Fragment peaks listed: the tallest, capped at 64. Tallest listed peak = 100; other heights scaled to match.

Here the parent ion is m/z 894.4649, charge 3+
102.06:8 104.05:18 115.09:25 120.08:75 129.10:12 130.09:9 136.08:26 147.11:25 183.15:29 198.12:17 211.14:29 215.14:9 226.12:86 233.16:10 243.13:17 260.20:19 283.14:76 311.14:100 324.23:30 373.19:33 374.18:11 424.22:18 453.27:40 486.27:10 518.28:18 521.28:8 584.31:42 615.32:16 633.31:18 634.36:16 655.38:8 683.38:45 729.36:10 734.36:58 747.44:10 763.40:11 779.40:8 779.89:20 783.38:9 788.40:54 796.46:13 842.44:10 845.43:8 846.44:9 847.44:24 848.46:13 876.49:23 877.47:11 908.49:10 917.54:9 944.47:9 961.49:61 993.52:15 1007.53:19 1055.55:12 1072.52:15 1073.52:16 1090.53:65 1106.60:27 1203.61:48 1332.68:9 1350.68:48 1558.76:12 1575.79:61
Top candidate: YFLPIIEMVPQFLENLTDEELK
Reliability: 99%
Theoretical neutral mass: 2680.3710 Da | Explained intensity: 88% | Bond coverage: 18 of 21 | From protein: Ubiquitin carboxyl-terminal hydrolase 9X (Usp9x, P70398) | Species: Mus musculus
Fragment annotation: immonium E 102.06; immonium M 104.05; immonium F 120.08; y1-H2O+ 129.10; y1-NH3+ 130.09; immonium Y 136.08; y1+ 147.11; LP-CO internal 183.15; PQ-CO internal 198.12; LP internal 211.14; LT internal 215.14; PQ internal 226.12; IE internal 243.13; y2+ 260.20; a2+ 283.14; b2+ 311.14; LPI internal 324.23; PQF internal 373.19; b3+ 424.22; PIIE internal 453.27; PQFL internal 486.27; y4+ 518.28; b4+ 521.28; PIIEM internal 584.31; PQFLE internal 615.32; y5+ 633.31; b5+ 634.36; PIIEMV internal 683.38; y6+ 734.36; b6+ 747.44; y13-H2O++ 779.40; y13-NH3++ 779.89; y13++ 788.40; y7+ 847.44; b7+ 876.49; y8+ 961.49; b8+ 1007.53; y9-H2O+ 1072.52; y9-H2O+ isotope 1073.52; y9+ 1090.53; b9+ 1106.60; y10+ 1203.61; y11-H2O+ 1332.68; y11+ 1350.68; y13-NH3+ 1558.76; y13+ 1575.79

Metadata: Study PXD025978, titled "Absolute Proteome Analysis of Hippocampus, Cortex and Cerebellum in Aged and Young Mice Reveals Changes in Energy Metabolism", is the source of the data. Species: Mus musculus. Digested with trypsin. For these measurements the instrument was Q Exactive HF and fragmentation was done by HCD.